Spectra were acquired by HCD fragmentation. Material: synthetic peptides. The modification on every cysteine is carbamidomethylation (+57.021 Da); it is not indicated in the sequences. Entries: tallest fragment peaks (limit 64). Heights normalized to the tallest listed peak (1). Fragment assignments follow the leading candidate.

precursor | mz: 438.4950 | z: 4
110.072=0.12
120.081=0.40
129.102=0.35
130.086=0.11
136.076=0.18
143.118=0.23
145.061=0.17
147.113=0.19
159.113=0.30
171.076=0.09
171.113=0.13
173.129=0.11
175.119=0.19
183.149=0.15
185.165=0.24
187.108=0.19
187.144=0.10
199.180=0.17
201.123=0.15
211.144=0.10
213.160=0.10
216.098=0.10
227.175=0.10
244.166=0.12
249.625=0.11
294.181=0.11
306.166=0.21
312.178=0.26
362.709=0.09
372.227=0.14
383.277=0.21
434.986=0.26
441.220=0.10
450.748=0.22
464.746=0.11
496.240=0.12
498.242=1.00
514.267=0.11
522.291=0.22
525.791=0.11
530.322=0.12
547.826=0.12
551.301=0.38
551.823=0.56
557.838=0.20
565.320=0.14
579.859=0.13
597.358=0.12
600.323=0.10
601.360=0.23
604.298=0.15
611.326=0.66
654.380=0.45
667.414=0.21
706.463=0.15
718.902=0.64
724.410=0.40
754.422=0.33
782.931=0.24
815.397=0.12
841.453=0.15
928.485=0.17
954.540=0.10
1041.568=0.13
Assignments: immonium H at 110.072 | internal LG-CO at 143.118 | internal SG at 145.061 | a2+ at 159.113 | internal LG at 171.113 | y1+ at 175.119 | b2+ at 187.108 | internal IL-CO at 199.180 | internal SGA at 216.098 | internal IL at 227.175 | y4++ at 249.625 | y5++ at 306.166 | y2+ at 312.178 | y6++ at 362.709 | y3+ at 441.220 | y4+ at 498.242 | y14+++ at 522.291 | y9++ at 547.826 | y15+++ at 551.301 | y10++ at 597.358 | y5+ at 611.326 | y11++ at 654.380 | y12++ at 718.902 | y6+ at 724.410 | y13++ at 754.422 | y14++ at 782.931
First choice: VSGAENVRTILLGEHR
How sure: secure
Modified residues: none
Formula: C74H127N25O24
Theoretical neutral mass: 1749.9486 Da
Precursor mass error: +1.3 ppm
Matched intensity: 52%
Backbone bonds with an ion: 13 of 15
Order taken from the database: R8-I10